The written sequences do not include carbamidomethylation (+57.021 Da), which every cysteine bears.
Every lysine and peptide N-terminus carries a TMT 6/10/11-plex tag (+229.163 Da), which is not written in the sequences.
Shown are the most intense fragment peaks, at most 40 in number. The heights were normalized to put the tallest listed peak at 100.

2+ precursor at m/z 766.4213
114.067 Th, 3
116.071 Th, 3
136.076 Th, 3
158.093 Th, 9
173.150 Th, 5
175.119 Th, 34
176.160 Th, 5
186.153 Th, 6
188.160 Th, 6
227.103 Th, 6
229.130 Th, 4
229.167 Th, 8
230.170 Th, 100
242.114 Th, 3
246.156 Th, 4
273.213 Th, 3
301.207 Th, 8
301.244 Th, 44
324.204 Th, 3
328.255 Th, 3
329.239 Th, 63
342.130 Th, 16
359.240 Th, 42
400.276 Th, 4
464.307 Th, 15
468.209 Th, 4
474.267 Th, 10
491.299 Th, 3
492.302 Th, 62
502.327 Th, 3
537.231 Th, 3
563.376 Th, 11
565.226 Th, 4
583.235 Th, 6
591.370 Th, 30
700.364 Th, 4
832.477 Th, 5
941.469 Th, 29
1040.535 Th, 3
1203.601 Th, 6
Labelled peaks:
  230.170 whole tag
  329.239 b1
  492.302 b2
  301.244 a1
  359.240 y3
  175.119 y1
  591.370 b3
  941.469 y9
  342.130 int(PED)
  464.307 a2
  563.376 a3
  474.267 y4
  158.093 y1-NH3
  1203.601 y11
  227.103 int(PE)
  583.235 int(PGSPED)
  832.477 b6
  229.130 y2-NH3
  468.209 int(PGSPE)
  246.156 y2
  700.364 y6
  1040.535 y10
  242.114 int(PGS)
  136.076 immonium Y
Best hit: VYVPGSPEDLAR
Posterior probability: 0.99
Next best: none close
Mods: only the fixed ones; Elemental formula: C66[13C]4H111N16[15N]O21; Monoisotopic mass: 1530.8245 Da; Precursor error: +2.3 ppm; Matched intensity: 88%; Bonds covered: 8 of 11; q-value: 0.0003; Protein match: Uncharacterized protein (EHUX00137_LOCUS28371, A0A7S3SX66); Protein positions: 41-52

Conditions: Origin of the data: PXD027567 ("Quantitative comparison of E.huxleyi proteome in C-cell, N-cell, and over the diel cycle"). Material from Emiliania huxleyi was analysed. The proteins underwent trypsin digestion. Recorded with HCD fragmentation (instrument: Q Exactive HF).